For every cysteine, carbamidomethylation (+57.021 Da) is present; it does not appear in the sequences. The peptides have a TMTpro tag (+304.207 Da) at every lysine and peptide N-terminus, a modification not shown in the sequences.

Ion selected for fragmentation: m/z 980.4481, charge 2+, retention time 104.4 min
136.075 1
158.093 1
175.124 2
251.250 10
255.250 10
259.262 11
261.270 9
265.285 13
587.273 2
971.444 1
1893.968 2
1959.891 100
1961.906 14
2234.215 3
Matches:
- FGYTVSEENYMCR	toss-up
Peaks accounted for: 136.075 imm Y, 158.093 y1-NH3, 971.444 parent-H2O++, 1959.891 parent

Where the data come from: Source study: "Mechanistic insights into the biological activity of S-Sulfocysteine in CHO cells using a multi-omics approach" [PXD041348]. The sample analysed here came from Cricetulus griseus. Experimental condition: run type: fraction series; strain: CHO-K1 GS; material: cells; extract: tryptic peptides, high pH reversed-phase fraction; fraction: fraction 2. Cleaved with trypsin. Mass spectrometer: timsTOF Pro.